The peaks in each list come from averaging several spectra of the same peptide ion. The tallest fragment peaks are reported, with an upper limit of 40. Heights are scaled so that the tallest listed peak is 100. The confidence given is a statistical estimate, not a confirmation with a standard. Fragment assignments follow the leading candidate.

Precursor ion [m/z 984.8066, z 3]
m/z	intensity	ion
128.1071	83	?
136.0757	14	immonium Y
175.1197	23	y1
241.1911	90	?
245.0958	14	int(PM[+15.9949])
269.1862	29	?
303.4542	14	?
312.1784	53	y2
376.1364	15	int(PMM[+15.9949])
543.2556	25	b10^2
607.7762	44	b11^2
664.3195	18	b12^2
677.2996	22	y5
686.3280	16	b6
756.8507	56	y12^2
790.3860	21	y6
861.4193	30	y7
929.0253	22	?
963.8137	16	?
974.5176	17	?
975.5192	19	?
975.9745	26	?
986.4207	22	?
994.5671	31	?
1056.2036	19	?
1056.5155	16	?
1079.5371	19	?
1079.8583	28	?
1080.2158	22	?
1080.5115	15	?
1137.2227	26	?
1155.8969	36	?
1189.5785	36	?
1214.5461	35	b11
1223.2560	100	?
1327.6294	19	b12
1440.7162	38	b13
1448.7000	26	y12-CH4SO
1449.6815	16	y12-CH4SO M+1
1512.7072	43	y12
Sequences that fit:
1. DRPM[+15.9949]AVN[+0.9840]GQVEILPMM[+15.9949]YLALSYDHR, probability 0.65
2. DRPM[+15.9949]AVN[+0.9840]GQVEILPM[+15.9949]MYLALSYDHR, probability 0.35
The fragments leave the site open.

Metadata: The sample comes from Escherichia coli. Dissociation method: HCD.